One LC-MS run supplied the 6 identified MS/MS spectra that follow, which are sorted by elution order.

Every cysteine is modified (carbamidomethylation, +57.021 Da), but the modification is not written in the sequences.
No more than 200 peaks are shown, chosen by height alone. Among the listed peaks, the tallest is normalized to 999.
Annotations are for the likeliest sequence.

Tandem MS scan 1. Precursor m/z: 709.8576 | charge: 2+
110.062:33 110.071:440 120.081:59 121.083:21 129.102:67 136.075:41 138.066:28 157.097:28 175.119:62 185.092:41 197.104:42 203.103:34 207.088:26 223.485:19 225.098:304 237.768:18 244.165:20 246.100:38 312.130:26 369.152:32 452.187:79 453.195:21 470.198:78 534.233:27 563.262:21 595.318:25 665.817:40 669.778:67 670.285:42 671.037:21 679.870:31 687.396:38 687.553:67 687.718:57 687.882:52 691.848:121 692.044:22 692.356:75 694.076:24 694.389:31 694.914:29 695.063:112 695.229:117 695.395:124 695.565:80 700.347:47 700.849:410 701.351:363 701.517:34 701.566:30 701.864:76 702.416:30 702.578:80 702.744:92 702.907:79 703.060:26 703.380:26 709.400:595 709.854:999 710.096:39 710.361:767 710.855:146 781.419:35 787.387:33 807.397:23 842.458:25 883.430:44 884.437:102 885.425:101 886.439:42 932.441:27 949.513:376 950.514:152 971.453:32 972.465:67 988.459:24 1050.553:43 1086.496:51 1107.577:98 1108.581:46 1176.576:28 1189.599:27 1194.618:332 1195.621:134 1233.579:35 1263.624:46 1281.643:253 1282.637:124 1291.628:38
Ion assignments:
110.071  imm H
129.102  internal VG-CO
136.075  imm Y
157.097  internal VG
175.119  y1+
197.104  a2+
207.088  b2-H2O+
225.098  b2+
312.130  b3+
369.152  b4+
452.187  b5-H2O+
453.195  b5-H2O+ 13C
470.198  b5+
595.318  y5+
694.389  y6+
700.849  precursor-H2O++
701.351  precursor-H2O++ 13C
709.854  precursor++
710.361  precursor++ 13C
781.419  y7+
949.513  y9+
950.514  y9+ 13C
1050.553  y10+
1107.577  y11+
1108.581  y11+ 13C
1194.618  y12+
1195.621  y12+ 13C
1263.624  y13-H2O+
1281.643  y13+
1282.637  y13+ 13C
What it could be:
- HSSGTPASVGSLYR: confident
Share of listed intensity explained: 61%; Residues the ladder does not order: P6-A7, G10-Y13

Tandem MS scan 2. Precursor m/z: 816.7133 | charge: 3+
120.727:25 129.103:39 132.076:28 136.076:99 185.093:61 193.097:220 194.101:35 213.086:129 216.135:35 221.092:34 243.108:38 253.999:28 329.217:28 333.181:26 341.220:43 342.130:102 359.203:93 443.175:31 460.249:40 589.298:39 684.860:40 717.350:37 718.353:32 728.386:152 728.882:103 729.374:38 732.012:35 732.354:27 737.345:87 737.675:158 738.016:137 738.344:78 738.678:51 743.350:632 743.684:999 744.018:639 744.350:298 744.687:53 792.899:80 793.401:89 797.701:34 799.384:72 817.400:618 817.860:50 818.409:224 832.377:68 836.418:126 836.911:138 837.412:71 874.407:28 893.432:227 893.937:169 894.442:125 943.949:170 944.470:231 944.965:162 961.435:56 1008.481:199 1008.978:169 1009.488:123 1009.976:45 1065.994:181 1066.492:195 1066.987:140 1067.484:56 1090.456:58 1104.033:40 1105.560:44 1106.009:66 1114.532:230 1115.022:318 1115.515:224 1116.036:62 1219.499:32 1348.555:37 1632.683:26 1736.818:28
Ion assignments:
136.076  imm Y
193.097  a2+
194.101  a2+ 13C
221.092  b2+
341.220  internal VLQ
342.130  internal PDE
443.175  internal PDET
684.860  y11++
728.386  y12++
728.882  y12++ 13C
743.350  y19+++
743.684  y19+++ 13C
744.018  y19+++ 13C2
744.350  y19+++ 13C3
792.899  y13++
793.401  y13++ 13C
797.701  y20+++
836.418  y14++
893.432  y15++
893.937  y15++ 13C
894.442  y15++ 13C2
943.949  y16++
1008.481  y17++
1008.978  y17++ 13C
1009.488  y17++ 13C2
1065.994  y18++
1066.492  y18++ 13C
1066.987  y18++ 13C2
1067.484  y18++ 13C3
1106.009  y19-NH3++
1114.532  y19++
1219.499  b11-NH3+
What it could be:
- GYPDETNSESRPPQQSCVLQR: fairly confident
Share of listed intensity explained: 60%; Protein's organism: Mus musculus; Residues the ladder does not order: R11-R21

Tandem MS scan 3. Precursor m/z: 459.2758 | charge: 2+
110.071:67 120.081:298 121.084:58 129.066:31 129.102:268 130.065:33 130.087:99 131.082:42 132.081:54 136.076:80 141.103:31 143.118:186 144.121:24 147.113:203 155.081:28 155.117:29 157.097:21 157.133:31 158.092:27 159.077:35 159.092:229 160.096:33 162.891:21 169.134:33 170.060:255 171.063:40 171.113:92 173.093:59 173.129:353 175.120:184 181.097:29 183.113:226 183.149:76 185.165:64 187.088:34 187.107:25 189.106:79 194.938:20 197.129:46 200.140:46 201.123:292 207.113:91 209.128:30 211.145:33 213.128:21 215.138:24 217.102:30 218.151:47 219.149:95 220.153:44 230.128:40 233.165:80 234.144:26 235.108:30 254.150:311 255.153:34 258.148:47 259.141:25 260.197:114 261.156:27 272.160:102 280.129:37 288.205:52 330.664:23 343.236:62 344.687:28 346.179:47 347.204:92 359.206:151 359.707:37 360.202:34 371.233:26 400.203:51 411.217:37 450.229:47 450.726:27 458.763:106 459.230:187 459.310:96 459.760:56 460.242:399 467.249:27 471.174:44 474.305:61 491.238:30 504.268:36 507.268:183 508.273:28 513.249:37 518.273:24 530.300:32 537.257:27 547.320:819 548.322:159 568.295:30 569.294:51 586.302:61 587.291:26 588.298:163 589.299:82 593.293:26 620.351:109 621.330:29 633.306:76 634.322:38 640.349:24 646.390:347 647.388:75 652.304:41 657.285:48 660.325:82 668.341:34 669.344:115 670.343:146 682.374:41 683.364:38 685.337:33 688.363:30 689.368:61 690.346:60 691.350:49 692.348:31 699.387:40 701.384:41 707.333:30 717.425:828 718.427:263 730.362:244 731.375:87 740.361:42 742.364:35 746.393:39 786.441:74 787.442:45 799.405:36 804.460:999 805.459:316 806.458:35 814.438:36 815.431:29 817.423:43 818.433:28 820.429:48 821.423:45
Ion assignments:
131.082  internal SA-CO
143.118  internal AV-CO
144.121  internal AV-CO 13C
155.081  internal AT-H2O
158.092  y1-NH3+
159.077  internal SA
171.113  internal AV
173.093  internal AT
173.129  a2+
175.120  y1+
183.113  b2-H2O+
187.107  internal VS
201.123  b2+
254.150  b3-H2O+
255.153  b3-H2O+ 13C
259.141  y2-NH3+
272.160  b3+
343.236  a4+
347.204  y3+
371.233  b4+
547.320  y5+
548.322  y5+ 13C
646.390  y6+
647.388  y6+ 13C
717.425  y7+
718.427  y7+ 13C
786.441  y8-H2O+
787.442  y8-H2O+ 13C
804.460  y8+
805.459  y8+ 13C
806.458  y8+ 13C2
What it could be:
- ISAVSLATR: confident
Share of listed intensity explained: 46%; Protein's organism: Mus musculus; Residues the ladder does not order: S5-L6, A7-T8

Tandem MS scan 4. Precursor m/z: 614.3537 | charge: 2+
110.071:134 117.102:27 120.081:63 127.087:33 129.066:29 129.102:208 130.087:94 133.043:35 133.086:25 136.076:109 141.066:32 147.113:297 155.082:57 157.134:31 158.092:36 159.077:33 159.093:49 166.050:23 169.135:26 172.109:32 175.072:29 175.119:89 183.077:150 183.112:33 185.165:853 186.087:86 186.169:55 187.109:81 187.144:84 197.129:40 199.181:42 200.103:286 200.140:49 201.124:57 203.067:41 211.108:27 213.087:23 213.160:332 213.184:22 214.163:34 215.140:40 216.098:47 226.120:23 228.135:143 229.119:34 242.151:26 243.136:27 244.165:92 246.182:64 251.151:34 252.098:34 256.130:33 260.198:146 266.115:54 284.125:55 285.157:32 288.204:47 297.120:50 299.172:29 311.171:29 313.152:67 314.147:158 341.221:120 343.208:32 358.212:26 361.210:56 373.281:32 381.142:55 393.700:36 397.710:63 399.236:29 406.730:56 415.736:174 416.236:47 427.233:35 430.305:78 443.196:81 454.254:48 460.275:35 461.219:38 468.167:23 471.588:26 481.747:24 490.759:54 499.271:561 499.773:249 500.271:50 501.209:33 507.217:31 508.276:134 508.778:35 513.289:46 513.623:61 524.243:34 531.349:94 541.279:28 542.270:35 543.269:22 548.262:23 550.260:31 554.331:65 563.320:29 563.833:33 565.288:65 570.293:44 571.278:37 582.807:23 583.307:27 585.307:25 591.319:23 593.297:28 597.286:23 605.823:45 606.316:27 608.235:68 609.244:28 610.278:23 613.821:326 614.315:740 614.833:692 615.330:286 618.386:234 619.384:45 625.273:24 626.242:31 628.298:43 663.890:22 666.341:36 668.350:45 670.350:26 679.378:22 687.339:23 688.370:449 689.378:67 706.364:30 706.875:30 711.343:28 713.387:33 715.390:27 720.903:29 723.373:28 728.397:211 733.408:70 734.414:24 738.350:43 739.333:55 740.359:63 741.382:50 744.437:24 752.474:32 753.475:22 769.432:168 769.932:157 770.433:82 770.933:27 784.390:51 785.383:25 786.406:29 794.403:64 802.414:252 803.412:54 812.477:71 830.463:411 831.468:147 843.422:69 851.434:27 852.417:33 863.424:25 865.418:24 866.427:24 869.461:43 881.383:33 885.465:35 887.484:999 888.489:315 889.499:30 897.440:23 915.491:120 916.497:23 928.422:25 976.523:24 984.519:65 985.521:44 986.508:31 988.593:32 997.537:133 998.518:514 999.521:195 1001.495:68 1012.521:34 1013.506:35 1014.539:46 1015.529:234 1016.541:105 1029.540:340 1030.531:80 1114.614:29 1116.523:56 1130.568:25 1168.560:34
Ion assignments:
127.087  internal GP-CO
129.102  y1-H2O+
130.087  y1-NH3+
141.066  internal TG-H2O
147.113  y1+
155.082  internal GP
158.092  internal QG-CO
159.077  internal TG
175.072  internal DS-CO
185.165  a2+
186.087  internal QG
186.169  a2+ 13C
200.140  internal VQ-CO
203.067  internal DS
213.087  internal PD
213.160  b2+
214.163  b2+ 13C
228.135  internal VQ
260.198  y2+
285.157  internal VQG
341.221  b3+
373.281  y3+
406.730  y8-H2O++
415.736  y8++
416.236  y8++ 13C
430.305  y4+
499.271  y10-H2O++
499.773  y10-H2O++ 13C
500.271  y10-H2O++ 13C2
508.276  y10++
508.778  y10++ 13C
531.349  y5+
593.297  b6-NH3+
618.386  y6+
619.384  y6+ 13C
715.390  y7-H2O+
733.408  y7+
734.414  y7+ 13C
830.463  y8+
831.468  y8+ 13C
887.484  y9+
888.489  y9+ 13C
889.499  y9+ 13C2
997.537  y10-H2O+
998.518  y10-NH3+
999.521  y10-NH3+ 13C
1114.614  y11+
What it could be:
- LVQGPDSTGILK: confident
Share of listed intensity explained: 42%; Protein's organism: Mus musculus; Residues the ladder does not order: none
Another precursor seems to contribute: AQNLNPMVDVK, 2+, precursor 614.83. Ions: b2+ 200.103, y2+ 246.182, b3+ 314.147, y3+ 361.210, b4+ 427.233, y4+ 460.275, y5+ 591.319, y6+ 688.370, y7+ 802.414, y9+ 1029.540

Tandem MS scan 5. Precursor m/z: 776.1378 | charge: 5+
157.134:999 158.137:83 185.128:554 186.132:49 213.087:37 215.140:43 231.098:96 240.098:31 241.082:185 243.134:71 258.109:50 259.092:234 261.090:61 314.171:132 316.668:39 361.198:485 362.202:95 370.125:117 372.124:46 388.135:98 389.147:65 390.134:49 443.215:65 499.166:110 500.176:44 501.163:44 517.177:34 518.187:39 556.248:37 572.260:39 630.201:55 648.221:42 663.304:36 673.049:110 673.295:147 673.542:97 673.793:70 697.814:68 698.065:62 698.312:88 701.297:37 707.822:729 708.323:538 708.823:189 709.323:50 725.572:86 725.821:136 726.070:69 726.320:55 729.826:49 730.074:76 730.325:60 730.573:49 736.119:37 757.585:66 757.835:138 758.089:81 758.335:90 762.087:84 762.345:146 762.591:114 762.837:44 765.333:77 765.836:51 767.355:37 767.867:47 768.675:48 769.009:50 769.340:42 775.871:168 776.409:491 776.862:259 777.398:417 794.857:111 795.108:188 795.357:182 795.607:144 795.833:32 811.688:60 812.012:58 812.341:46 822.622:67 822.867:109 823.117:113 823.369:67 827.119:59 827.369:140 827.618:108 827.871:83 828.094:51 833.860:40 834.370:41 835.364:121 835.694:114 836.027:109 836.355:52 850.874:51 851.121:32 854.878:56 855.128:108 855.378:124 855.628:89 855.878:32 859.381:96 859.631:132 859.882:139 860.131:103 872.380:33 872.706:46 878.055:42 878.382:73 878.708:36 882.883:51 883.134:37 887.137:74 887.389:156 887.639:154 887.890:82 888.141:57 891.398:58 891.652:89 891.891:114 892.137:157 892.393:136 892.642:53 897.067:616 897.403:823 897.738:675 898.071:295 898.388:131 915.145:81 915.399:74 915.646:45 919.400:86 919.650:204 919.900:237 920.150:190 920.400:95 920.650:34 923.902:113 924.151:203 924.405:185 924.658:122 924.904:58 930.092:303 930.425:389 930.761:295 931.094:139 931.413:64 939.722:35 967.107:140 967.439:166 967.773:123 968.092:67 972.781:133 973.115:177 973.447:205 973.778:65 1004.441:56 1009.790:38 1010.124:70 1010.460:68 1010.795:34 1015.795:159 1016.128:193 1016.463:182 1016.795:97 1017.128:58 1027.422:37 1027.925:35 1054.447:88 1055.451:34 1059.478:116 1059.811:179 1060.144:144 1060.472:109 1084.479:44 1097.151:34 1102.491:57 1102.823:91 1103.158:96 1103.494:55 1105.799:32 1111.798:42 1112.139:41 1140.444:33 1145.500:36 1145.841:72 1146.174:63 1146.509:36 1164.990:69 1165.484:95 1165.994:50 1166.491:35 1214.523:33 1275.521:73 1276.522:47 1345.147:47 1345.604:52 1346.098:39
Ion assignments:
157.134  a2+
158.137  a2+ 13C
185.128  b2+
186.132  b2+ 13C
314.171  b3+
316.668  y4++
361.198  y2+
362.202  y2+ 13C
370.125  internal EEE-H2O
372.124  internal EEM-H2O
388.135  internal EEE
390.134  internal EEM
443.215  b4+
517.177  internal EEEE
556.248  y13+++
572.260  b5+
701.297  b6+
707.822  y11++
708.323  y11++ 13C
708.823  y11++ 13C2
709.323  y11++ 13C3
730.325  y5-NH3+
765.333  y12++
765.836  y12++ 13C
768.675  y18+++
769.009  y18+++ 13C
769.340  y18+++ 13C2
811.688  y19+++
833.860  y13++
835.364  y20+++
835.694  y20+++ 13C
836.027  y20+++ 13C2
836.355  y20+++ 13C3
878.055  y21+++
878.382  y21+++ 13C
878.708  y21+++ 13C2
897.067  y22+++
897.403  y22+++ 13C
897.738  y22+++ 13C2
898.071  y22+++ 13C3
898.388  y14++
915.399  b24+++
930.092  y23+++
930.425  y23+++ 13C
930.761  y23+++ 13C2
931.094  y23+++ 13C3
972.781  y24+++
973.115  y24+++ 13C
973.447  y24+++ 13C2
973.778  y24+++ 13C3
1004.441  y7+
1015.795  y25+++
1016.128  y25+++ 13C
1016.463  y25+++ 13C2
1016.795  y25+++ 13C3
1027.422  y16++
1027.925  y16++ 13C
1059.478  y26+++
1059.811  y26+++ 13C
1060.144  y26+++ 13C2
1060.472  y26+++ 13C3
1102.491  y27+++
1102.823  y27+++ 13C
1103.158  y27+++ 13C2
1103.494  y27+++ 13C3
1145.500  y28+++
1145.841  y28+++ 13C
1146.174  y28+++ 13C2
1146.509  y28+++ 13C3
What it could be:
- ALEEEEMEQVGQAEHLEEEHDPSPEEQDRDWR: confident
Share of listed intensity explained: 49%; Protein's organism: Mus musculus; Residues the ladder does not order: A1-L2, H15-L16, P22-P24, E26-D28, R29-D30, W31-R32

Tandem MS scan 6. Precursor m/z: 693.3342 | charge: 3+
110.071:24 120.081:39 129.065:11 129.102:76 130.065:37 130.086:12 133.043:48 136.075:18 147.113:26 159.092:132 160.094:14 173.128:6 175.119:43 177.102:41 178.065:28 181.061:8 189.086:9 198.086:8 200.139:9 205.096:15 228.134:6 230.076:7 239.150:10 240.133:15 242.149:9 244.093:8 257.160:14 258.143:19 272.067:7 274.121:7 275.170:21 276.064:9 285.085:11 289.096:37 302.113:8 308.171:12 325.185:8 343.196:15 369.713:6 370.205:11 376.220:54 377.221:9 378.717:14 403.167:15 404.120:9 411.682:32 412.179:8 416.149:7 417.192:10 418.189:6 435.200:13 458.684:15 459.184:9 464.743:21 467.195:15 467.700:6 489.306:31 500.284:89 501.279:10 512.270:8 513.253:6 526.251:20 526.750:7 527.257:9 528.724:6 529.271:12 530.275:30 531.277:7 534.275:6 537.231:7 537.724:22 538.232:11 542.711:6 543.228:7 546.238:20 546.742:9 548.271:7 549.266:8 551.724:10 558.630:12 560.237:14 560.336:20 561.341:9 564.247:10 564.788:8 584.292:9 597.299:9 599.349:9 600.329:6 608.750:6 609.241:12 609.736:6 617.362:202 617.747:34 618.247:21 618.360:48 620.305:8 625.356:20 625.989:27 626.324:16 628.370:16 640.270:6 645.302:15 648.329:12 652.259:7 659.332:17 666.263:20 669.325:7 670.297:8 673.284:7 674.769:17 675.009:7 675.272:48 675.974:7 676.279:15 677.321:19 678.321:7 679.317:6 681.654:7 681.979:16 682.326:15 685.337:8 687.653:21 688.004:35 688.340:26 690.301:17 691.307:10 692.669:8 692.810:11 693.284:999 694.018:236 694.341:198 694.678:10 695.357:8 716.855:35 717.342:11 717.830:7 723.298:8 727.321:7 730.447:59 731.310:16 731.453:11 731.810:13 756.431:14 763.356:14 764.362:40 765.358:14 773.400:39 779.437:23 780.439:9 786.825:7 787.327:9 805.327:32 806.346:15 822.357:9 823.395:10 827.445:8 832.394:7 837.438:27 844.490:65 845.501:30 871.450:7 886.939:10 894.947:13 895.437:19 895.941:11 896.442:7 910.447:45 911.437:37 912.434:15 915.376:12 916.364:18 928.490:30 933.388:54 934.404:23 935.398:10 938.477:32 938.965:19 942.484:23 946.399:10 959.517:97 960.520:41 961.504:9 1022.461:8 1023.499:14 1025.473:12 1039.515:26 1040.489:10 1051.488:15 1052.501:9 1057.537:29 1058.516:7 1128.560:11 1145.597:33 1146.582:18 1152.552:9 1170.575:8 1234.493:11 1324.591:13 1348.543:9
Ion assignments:
129.065  internal GA
129.102  y1-H2O+
130.086  y1-NH3+
133.043  a1+
147.113  y1+
159.092  imm W
160.094  imm W 13C
200.139  internal NL-CO
228.134  internal NL
230.076  internal DN
242.149  internal LGA
244.093  internal DQ
257.160  y2-H2O+
258.143  y2-NH3+
272.067  b2-NH3+
274.121  internal IC
275.170  y2+
276.064  internal CD
289.096  b2+
302.113  internal WD
325.185  internal LTQ-H2O
343.196  internal LTQ
376.220  y3+
377.221  y3+ 13C
403.167  b6++
404.120  internal CDQ
417.192  b3+
458.684  b7-NH3++
459.184  b7-NH3++ 13C
467.195  b7++
467.700  b7++ 13C
489.306  y4+
512.270  b4-H2O+
513.253  b4-NH3+
530.275  b4+
531.277  b4+ 13C
551.724  b8-NH3++
560.237  b8++
560.336  y5+
561.341  y5+ 13C
564.788  y10-NH3++
597.299  y15+++
599.349  y6-H2O+
600.329  y6-NH3+
608.750  b9-H2O++
609.241  b9-NH3++
617.362  y6+
617.747  b9++
618.247  b9++ 13C
618.360  y6+ 13C
666.263  b10-NH3++
673.284  b5-NH3+
674.769  b10++
687.653  precursor-NH3+++
690.301  b5+
691.307  b5+ 13C
730.447  y7+
731.310  b11++
731.453  y7+ 13C
731.810  b11++ 13C
786.825  b13-NH3++
787.327  b6-H2O+
805.327  b6+
827.445  y8-NH3+
844.490  y8+
845.501  y8+ 13C
886.939  y15-NH3++
895.437  y15++
895.941  y15++ 13C
896.442  y15++ 13C2
915.376  b7-H2O+
916.364  b7-NH3+
933.388  b7+
942.484  y9-NH3+
959.517  y9+
960.520  y9+ 13C
1128.560  y10-NH3+
1145.597  y10+
1234.493  b9+
1348.543  b10+
What it could be:
- CQKICDQWDNLGALTQK: confident
Share of listed intensity explained: 36%; Protein's organism: Mus musculus; Residues the ladder does not order: C1-Q2

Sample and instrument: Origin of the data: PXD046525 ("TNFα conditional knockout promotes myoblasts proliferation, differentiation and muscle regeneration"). The sample derives from Mus musculus. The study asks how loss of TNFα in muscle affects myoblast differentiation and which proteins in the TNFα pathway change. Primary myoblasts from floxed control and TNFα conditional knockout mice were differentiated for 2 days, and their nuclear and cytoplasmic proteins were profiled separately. Experimental condition: material: primary myoblasts; genotype: floxed control (Tnf flox); time: 2 days differentiation; extract: nuclear protein fraction. The peptides come from proteins digested with trypsin. The measurements used Orbitrap Exploris 480 as the mass spectrometer and HCD for fragmentation.